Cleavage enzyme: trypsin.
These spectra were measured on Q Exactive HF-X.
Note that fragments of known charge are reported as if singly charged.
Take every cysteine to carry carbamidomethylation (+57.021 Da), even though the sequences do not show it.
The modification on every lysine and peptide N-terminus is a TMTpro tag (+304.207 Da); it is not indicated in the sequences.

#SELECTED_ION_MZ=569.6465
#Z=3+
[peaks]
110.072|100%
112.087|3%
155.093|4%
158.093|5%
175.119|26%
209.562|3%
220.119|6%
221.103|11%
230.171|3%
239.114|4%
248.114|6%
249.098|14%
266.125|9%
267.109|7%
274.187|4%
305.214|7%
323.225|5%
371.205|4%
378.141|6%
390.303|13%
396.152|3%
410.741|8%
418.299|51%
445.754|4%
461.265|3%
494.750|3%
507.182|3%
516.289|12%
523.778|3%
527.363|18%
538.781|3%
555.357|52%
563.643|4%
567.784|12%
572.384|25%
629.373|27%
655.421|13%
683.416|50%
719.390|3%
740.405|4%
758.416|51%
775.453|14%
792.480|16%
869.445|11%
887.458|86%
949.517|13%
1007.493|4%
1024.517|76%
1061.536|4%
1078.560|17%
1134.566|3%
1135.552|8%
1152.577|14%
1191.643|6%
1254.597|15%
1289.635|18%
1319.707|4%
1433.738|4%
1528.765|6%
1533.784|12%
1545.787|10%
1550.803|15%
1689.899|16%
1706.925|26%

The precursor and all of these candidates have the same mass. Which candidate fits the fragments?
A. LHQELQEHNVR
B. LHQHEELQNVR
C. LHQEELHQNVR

B

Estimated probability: 99%
What each peak is:
ion	m/z
imm H	110.07
imm R-NH3	112.09
y1-NH3	158.09
y1	175.12
HE-CO internal	239.11
HE-H2O internal	249.10
HQ internal	266.13
HE internal	267.11
y2	274.19
intact tag	305.21
y3-NH3	371.21
HEE-H2O internal	378.14
a1	390.30
HEE internal	396.15
b4++	410.74
b1	418.30
y4	516.29
a2	527.36
b2	555.36
prec-H2O+++	563.64
y9-H2O++	567.78
y5	629.37
a3	655.42
b3	683.42
y6-H2O	740.41
y6	758.42
y7-H2O	869.45
y7	887.46
b5	949.52
y8-NH3	1007.49
y8	1024.52
b6-NH3	1061.54
b6	1078.56
y9-H2O	1134.57
y9-NH3	1135.55
y9	1152.58
b7	1191.64
y10	1289.64
b8	1319.71
b9	1433.74
prec	1706.93